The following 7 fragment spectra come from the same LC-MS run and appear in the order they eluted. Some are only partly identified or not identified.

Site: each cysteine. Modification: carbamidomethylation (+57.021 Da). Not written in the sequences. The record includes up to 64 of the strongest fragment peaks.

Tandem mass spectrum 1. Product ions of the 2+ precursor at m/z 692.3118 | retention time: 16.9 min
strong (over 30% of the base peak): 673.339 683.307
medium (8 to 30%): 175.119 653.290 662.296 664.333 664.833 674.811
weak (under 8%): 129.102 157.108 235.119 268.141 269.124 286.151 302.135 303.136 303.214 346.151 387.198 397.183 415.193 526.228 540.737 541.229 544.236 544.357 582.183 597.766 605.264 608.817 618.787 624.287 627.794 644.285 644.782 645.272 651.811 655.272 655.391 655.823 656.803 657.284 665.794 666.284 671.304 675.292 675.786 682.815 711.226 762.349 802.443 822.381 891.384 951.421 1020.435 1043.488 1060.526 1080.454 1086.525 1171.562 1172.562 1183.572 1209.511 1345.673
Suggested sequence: unassigned

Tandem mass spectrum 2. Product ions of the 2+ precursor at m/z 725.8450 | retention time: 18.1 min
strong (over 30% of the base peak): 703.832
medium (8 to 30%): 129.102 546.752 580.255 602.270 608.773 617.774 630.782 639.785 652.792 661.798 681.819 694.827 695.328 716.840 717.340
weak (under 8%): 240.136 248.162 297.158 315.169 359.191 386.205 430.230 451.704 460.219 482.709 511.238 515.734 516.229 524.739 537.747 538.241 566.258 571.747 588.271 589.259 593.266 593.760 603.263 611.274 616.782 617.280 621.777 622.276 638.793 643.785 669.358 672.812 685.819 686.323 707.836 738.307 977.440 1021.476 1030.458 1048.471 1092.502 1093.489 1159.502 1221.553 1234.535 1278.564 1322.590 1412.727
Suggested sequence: KTEAPAAPAAQETK plus a calcium ion in place of two protons (+37.947 Da), site not determined
Estimated probability: 0.90
Assignments:
129.102  y1-H2O
240.136  int(APA)
248.162  y2
359.191  b3
430.230  b4
511.238  y10++
537.747  y11-H2O++
538.241  y11-NH3++
546.752  y11++
593.266  b12-H2O++
593.760  b12-NH3++
602.270  b12++
611.274  y12++
643.785  b13-H2O++
652.792  b13++
661.798  y13++
669.358  b7
716.840  parent-H2O++
717.340  parent-NH3++
1021.476  y10
1092.502  y11
1221.553  y12
1322.590  y13

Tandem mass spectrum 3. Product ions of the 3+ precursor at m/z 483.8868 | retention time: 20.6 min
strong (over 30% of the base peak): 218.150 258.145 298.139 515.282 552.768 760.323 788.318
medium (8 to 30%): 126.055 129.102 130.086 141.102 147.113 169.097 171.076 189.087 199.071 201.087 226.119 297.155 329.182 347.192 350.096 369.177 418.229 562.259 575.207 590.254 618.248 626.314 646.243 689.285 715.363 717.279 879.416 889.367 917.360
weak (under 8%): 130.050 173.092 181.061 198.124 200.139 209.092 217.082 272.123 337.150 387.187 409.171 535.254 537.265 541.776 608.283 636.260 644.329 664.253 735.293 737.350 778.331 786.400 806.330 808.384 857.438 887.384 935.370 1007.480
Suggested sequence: ESEPQAAAEPAEAK and a sodium ion in place of a proton (+21.982 Da), position not fixed by the fragments
Estimated probability: 0.90
Assignments:
129.102  y1-H2O
130.086  y1-NH3
141.102  int(PA-CO)
147.113  y1
169.097  int(PA)
173.092  int(AE-CO)
189.087  a2
198.124  int(PQ-CO)
199.071  b2-H2O
200.139  y2-H2O
201.087  int(AE)
217.082  b2
218.150  y2
226.119  int(PQ)
258.145  y5++
272.123  int(AAE)
297.155  int(PQA)
298.139  int(AEP)
329.182  y3-H2O
347.192  y3
350.096  b3-H2O
369.177  int(AAEP)
418.229  y4
515.282  y5
541.776  y11++
575.207  b5-H2O
608.283  y12-H2O++
626.314  y6-H2O
636.260  a6
644.329  y6
646.243  b6-H2O
664.253  b6
715.363  y7
717.279  b7-H2O
735.293  b7
778.331  a8
786.400  y8
788.318  b8-H2O
806.330  b8
857.438  y9
917.360  b9-H2O
935.370  b9

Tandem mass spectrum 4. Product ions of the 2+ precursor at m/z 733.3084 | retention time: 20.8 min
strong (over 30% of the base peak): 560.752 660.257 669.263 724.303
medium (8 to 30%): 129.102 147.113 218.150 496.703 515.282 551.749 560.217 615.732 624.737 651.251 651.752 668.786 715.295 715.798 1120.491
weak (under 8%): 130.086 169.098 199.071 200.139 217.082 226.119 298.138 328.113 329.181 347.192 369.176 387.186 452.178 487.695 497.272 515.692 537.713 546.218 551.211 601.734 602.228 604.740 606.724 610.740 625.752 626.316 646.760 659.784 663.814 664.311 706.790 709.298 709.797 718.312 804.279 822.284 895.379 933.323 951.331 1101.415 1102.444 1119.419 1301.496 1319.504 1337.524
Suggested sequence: ESEPQAAAEPAEAK with a calcium ion in place of two protons (+37.947 Da); the site is not settled
Estimated probability: 0.90
Assignments:
129.102  y1-H2O
130.086  y1-NH3
147.113  y1
169.098  int(PA)
199.071  b2-H2O
200.139  y2-H2O
217.082  b2
218.150  y2
226.119  int(PQ)
298.138  int(PAE)
328.113  b3-H2O
329.181  y3-H2O
347.192  y3
369.176  int(PAEA)
497.272  y5-H2O
515.282  y5
551.749  y11-H2O++
560.752  y11++
659.784  y13-H2O++
668.786  y13++
724.303  parent-H2O++
895.379  y9
933.323  b9-H2O
951.331  b9
1101.415  b11-H2O
1119.419  b11
1120.491  y11
1301.496  b13-H2O
1319.504  b13

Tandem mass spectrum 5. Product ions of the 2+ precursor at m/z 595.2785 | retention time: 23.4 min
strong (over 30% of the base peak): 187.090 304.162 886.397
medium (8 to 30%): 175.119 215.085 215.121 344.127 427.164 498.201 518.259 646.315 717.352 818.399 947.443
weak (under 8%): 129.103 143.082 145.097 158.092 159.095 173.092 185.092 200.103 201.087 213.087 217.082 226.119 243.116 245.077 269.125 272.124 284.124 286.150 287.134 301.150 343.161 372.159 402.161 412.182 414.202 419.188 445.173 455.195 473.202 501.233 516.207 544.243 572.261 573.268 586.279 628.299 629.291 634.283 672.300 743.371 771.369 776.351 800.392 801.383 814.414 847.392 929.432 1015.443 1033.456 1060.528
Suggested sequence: unidentified

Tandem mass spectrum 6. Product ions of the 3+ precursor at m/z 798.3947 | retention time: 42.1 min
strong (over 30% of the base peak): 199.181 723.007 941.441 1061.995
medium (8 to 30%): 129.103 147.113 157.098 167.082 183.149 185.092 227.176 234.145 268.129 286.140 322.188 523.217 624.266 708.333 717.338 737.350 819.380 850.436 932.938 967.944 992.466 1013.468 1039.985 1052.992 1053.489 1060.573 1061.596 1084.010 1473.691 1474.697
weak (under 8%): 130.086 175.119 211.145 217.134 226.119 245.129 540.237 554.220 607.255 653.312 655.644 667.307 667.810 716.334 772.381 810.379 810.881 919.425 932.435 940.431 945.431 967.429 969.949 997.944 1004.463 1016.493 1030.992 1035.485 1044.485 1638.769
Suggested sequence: IIPSTPFPQEGQPLILTCESK with a calcium ion in place of two protons (+37.947 Da) (unlocalised)
Estimated probability: 0.90
Assignments:
129.103  y1-H2O
130.086  y1-NH3
147.113  y1
157.098  int(PS-CO)
167.082  int(PS-H2O)
183.149  int(IP-CO)
185.092  int(PS)
199.181  a2
211.145  int(IP)
217.134  int(PF-CO)
226.119  int(PQ)
227.176  b2
234.145  y2
245.129  int(PF)
268.129  int(PST-H2O)
286.140  int(PST)
523.217  y4
624.266  y5
723.007  y19+++
737.350  y6
810.379  y14-H2O++
810.881  y14-H2O++ isotope
819.380  y14++
850.436  y7
932.435  y16-H2O++
932.938  y16-H2O++ isotope
941.441  y16++
1035.485  y18++
1060.573  y9
1084.010  y19++

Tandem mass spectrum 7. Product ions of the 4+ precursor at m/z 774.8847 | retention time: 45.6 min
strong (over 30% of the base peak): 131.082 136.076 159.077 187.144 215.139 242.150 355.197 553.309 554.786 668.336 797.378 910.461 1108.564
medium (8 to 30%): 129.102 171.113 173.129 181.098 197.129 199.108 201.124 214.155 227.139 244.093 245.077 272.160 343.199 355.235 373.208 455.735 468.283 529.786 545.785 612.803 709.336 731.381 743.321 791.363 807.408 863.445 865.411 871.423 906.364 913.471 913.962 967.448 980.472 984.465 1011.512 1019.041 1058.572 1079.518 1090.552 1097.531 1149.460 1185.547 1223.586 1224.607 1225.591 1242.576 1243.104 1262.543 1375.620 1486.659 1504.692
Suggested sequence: SALTIQLIQN[Deamidated]HFVDEYDPTIEDSYRK
Estimated probability: 0.50
Close rivals: SALTIQLIQ[Deamidated]NHFVDEYDPTIEDSYRK, 0.30
The peaks do not settle the modification site.
Assignments for the leading candidate:
129.102  y1-H2O
131.082  a2
136.076  Y immonium
159.077  b2
171.113  int(PT-CO)
181.098  int(PT-H2O)
187.144  int(LT-CO)
197.129  int(LT-H2O)
199.108  int(PT)
214.155  int(IQ-CO)
215.139  int(LT)
242.150  int(IQ)
244.093  int(QN[Deamidated])
245.077  int(DE)
272.160  b3
343.199  int(TIQ)
355.197  b4-H2O
355.235  int(IQL)
373.208  b4
455.735  y7++
468.283  b5-H2O
545.785  y9-H2O++
553.309  y4
554.786  y9++
668.336  y5
797.378  y6
910.461  y7
1011.512  y8
1090.552  y9-H2O
1108.564  y9
1185.547  y19++
1223.586  y10

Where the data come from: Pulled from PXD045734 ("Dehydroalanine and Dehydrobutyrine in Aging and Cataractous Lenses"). The sample derives from Homo sapiens. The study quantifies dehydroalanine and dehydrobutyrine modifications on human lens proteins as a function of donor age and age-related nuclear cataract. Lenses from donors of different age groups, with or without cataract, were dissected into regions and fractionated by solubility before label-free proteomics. Lens regions homogenized and split into water-soluble, urea-soluble and urea-insoluble fractions; reduced, alkylated, trypsin-digested, STAGE-tip cleaned; nanoLC C18 90-min gradient, Q Exactive Plus, data-dependent HCD MS/MS. Conditions of this sample: material: lens fiber cells; extract: urea-insoluble fraction. Proteins were cut into peptides with trypsin. Fragmentation by HCD.